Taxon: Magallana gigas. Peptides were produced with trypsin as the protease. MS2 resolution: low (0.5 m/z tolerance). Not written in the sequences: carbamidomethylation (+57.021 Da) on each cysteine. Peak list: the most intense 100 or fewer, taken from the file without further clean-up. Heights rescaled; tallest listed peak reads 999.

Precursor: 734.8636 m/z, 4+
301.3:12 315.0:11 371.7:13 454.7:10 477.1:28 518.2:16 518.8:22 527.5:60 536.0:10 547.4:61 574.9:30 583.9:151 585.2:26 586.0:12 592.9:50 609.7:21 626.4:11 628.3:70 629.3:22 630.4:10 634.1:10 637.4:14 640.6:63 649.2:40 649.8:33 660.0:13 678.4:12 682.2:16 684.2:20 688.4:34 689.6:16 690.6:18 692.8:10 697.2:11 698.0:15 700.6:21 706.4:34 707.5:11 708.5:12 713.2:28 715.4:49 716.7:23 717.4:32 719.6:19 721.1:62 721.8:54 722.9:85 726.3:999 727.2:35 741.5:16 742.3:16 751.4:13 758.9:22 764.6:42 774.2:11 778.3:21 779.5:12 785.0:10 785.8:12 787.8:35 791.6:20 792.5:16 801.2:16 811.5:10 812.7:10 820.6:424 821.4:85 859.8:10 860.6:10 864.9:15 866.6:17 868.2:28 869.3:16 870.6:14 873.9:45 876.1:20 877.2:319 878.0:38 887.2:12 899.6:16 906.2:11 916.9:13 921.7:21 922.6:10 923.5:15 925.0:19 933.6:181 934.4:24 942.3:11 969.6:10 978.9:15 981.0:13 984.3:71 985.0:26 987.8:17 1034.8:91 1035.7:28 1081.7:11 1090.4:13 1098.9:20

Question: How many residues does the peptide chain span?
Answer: Peptide length = 24 residues.

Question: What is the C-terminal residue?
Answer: Arginine, i.e. R.

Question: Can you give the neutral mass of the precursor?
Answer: The neutral mass is 2935.425 Da, from (m/z − 1.00728) × 4.

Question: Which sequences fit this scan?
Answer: HYPDDIQTTLLPLYFDQSEKEEVR
Confidence in the match: 99%

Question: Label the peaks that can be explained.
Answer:
* 820.6 = y13(2+)
* 877.2 = y14(2+)
* 933.6 = y15(2+)
* 583.9 = b10-18(2+)
* 1034.8 = y17(2+)
* 984.3 = y16(2+)
* 628.3 = b5
* 629.3 = b5 M+1
* 1098.9 = y18(2+)

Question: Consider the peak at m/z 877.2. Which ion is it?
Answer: At m/z 877.2 the ion is y14(2+), which denotes the last 14 residues (LPLYFDQSEKEEVR), charge 2+.

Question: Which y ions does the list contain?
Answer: y13, y14, y15, y16, y17 and y18.